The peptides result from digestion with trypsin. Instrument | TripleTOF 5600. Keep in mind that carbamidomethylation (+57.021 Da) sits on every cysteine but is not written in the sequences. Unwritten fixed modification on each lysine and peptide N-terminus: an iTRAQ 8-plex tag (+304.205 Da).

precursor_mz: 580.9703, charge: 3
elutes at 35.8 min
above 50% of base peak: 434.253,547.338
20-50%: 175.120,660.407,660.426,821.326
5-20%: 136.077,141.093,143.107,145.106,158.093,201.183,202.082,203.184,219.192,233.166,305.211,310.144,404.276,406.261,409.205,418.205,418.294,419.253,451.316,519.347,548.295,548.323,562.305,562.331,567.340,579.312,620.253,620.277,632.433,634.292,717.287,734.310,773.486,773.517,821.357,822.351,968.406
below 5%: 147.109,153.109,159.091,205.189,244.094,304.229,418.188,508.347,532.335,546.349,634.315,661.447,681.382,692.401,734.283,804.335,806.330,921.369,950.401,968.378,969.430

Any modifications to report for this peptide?
No.

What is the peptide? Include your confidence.
ELILFSNSDNER (confidence 0.99)

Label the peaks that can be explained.
175.120 (y1), 418.205 (y3), 620.253 (y5), 734.310 (y6), 821.326 (y7), 968.406 (y8), 434.253 (b1), 547.338 (b2), 660.426 (b3), 773.517 (b4), 158.093 (y1-NH3), 717.287 (y6-NH3), 950.401 (y8-H2O), 406.261 (a1), 519.347 (a2), 632.433 (a3), 202.082 (int SN), 244.094 (int NE), 305.211 (cleaved tag)